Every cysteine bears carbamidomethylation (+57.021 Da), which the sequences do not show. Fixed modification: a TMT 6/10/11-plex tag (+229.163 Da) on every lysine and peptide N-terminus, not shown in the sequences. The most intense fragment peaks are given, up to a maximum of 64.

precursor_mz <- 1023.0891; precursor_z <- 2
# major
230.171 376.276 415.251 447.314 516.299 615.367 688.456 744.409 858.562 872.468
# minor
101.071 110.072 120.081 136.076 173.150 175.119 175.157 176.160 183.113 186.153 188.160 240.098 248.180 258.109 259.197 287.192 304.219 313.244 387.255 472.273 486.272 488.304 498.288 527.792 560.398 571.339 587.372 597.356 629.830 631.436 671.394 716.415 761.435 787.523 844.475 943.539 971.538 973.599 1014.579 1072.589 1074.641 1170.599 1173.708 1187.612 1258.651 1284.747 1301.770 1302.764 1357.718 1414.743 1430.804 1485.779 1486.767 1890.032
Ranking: {"GQTVEQVTN[Deamidated]AVGALAK": "secure"}
Matched intensity: 86%; Backbone bonds with an ion: 15 of 15; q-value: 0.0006; From protein: Myosin-2 (Myh2, G3UW82); Location: 417-432; Neutral mass: 2044.164 Da; Order taken from the database: none
Fragment assignments: [(101.071, "imm(Q)"), (230.171, "intact tag"), (240.098, "int(EQ-H2O)"), (258.109, "int(EQ)"), (259.197, "a1"), (287.192, "b1"), (376.276, "y1"), (387.255, "a2"), (415.251, "b2"), (447.314, "y2"), (488.304, "a3"), (498.288, "b3-H2O"), (516.299, "b3"), (560.398, "y3"), (587.372, "a4"), (597.356, "b4-H2O"), (615.367, "b4"), (631.436, "y4"), (688.456, "y5"), (716.415, "a5"), (744.409, "b5"), (787.523, "y6"), (844.475, "a6"), (858.562, "y7"), (872.468, "b6"), (943.539, "a7"), (971.538, "b7"), (973.599, "y8"), (1014.579, "prec-NH3^2"), (1072.589, "b8"), (1074.641, "y9"), (1173.708, "y10"), (1187.612, "b9"), (1258.651, "b10"), (1284.747, "y11-NH3"), (1301.770, "y11"), (1302.764, "y11 isotope"), (1357.718, "b11"), (1414.743, "b12"), (1430.804, "y12"), (1485.779, "b13")]

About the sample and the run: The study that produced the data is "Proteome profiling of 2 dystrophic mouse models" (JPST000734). organism=Mus musculus. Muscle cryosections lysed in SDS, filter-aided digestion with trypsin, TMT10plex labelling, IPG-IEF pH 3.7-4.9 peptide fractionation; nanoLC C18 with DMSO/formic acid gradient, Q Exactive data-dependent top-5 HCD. Conditions of this sample: strain: C57BL/6 background; material: tibialis anterior muscle; health: mixed: healthy and Duchenne muscular dystrophy models; time: 16 weeks of age; multiplexed genotypes: wild type, mdx, mdx52 (3 mice each); fraction: IEF fraction 39. Cleaved with trypsin. Fragmentation by HCD; spectra measured on Q Exactive.